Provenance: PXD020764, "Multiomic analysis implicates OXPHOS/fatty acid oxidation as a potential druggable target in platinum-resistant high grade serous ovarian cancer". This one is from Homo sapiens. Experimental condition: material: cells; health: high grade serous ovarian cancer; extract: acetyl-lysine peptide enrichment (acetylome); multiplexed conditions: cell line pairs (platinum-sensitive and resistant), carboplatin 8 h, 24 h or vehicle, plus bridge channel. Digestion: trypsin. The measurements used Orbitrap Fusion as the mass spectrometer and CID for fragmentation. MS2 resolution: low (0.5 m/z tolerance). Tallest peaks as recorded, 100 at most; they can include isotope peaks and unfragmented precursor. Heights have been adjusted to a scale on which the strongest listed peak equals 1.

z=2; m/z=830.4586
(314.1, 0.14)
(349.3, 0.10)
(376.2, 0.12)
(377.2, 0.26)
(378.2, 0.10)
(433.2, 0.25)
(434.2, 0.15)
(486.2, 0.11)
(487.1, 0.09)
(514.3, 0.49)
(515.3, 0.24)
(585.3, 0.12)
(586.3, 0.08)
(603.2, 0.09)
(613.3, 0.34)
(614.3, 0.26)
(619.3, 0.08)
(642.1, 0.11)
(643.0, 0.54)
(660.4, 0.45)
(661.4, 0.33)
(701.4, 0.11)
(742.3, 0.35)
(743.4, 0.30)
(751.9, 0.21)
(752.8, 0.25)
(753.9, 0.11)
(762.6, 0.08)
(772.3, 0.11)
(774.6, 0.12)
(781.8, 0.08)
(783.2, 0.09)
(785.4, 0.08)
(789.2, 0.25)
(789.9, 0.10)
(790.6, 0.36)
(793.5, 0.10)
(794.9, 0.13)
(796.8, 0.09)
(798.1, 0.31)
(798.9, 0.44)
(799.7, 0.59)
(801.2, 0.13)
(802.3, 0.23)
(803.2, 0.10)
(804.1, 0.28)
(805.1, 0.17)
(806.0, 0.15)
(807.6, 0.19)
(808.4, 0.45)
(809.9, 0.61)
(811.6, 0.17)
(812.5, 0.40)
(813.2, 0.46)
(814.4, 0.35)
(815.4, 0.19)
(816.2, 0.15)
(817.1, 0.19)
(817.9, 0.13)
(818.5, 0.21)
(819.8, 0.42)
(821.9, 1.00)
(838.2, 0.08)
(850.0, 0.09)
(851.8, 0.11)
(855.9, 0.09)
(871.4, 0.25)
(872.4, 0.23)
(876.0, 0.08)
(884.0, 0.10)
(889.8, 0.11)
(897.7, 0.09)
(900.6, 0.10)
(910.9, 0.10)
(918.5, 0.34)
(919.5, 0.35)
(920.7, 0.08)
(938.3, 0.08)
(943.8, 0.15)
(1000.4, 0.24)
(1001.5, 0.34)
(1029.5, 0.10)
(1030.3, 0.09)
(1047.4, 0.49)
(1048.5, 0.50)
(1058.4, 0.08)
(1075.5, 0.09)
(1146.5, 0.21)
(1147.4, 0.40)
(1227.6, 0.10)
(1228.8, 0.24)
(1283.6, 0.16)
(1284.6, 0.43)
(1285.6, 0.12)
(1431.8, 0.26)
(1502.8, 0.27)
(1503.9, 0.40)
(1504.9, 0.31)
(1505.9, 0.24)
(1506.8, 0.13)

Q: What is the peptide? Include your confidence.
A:
1. [TMT6plex]-FHVEEEGK[Acetyl]GK[TMT6plex] - confident

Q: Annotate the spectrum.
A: 349.3 = a1 | 376.2 = y1 | 377.2 = b1 | 433.2 = y2 | 486.2 = a2 | 514.3 = b2 | 585.3 = a3 or y3-H2O | 603.2 = y3 | 613.3 = b3 | 660.4 = y4 | 742.3 = b4 | 871.4 = b5 | 918.5 = y6 | 1000.4 = b6 | 1029.5 = y7-H2O or a7 | 1047.4 = y7 | 1146.5 = y8 | 1227.6 = b8 | 1283.6 = y9 | 1284.6 = b9 | 1285.6 = b9 M+1

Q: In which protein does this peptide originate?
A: Phosphoglycerate kinase 1 (PGK1, P00558), residues 124 to 133.

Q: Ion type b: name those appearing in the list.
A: b1, b2, b3, b4, b5, b6, b8 and b9.

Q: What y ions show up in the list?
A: y1, y2, y3, y4, y6, y7, y8 and y9.